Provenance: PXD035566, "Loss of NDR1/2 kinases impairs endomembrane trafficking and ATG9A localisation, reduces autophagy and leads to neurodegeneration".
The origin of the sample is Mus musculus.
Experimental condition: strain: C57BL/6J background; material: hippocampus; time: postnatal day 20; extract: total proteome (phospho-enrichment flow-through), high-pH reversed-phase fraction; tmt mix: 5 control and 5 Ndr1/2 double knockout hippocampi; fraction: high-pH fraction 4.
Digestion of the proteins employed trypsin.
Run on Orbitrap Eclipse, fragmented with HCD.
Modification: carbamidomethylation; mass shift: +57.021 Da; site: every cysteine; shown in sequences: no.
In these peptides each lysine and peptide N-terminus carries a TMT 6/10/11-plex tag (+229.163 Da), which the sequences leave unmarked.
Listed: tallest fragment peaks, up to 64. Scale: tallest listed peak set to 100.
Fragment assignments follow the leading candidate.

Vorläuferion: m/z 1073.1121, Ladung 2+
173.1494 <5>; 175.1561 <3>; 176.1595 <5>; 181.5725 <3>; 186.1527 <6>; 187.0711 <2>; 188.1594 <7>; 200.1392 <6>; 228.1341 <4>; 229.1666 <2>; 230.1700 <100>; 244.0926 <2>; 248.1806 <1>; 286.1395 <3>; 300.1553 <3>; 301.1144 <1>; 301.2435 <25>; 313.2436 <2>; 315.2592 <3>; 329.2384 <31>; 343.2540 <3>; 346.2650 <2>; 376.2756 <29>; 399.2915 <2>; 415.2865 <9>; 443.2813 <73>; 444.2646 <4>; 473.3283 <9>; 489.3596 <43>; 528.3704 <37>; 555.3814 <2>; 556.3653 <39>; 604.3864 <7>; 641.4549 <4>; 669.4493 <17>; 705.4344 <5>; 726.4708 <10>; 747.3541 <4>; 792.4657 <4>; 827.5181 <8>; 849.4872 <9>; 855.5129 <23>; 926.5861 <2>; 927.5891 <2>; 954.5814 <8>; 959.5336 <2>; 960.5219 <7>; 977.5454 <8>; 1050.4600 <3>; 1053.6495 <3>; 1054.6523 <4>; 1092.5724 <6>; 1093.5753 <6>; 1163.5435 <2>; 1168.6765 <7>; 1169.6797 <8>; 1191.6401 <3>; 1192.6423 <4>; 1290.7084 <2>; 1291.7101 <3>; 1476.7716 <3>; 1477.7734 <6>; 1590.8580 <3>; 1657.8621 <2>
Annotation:
m/z 376.2756: y1
m/z 489.3596: y2
m/z 604.3864: y3
m/z 705.4344: y4
m/z 792.4657: y5
m/z 849.4872: y6
m/z 977.5454: y7
m/z 1092.5724: y8
m/z 1191.6401: y9
m/z 1290.7084: y10
m/z 1476.7716: y12
m/z 329.2384: b1
m/z 443.2813: b2
m/z 556.3653: b3
m/z 669.4493: b4
m/z 726.4708: b5
m/z 855.5129: b6
m/z 954.5814: b7
m/z 1053.6495: b8
m/z 1168.6765: b9
m/z 959.5336: y7-H2O
m/z 960.5219: y7-NH3
m/z 301.2435: a1
m/z 415.2865: a2
m/z 528.3704: a3
m/z 641.4549: a4
m/z 827.5181: a6
m/z 926.5861: a7
m/z 187.0711: int GE
m/z 200.1392: int NI-CO
m/z 228.1341: int NI
m/z 244.0926: int DQ
m/z 286.1395: int GEV
m/z 300.1553: int IGE
m/z 301.1144: int DQG
m/z 230.1700: intact tag
m/z 927.5891: a7 isotope
m/z 1054.6523: b8 isotope
m/z 1093.5753: y8 isotope
m/z 1169.6797: b9 isotope
m/z 1192.6423: y9 isotope
Best match: VNIIGEVVDQGSTDLK
Conf.: confident
Alternatives: none close
Modified residues: only the fixed ones
Intensity explained: 87%
Source protein: Gamma-adducin (Add3, Q9QYB5)
Residues: 192-207
Species: Mus musculus
Order not shown by the fragments: none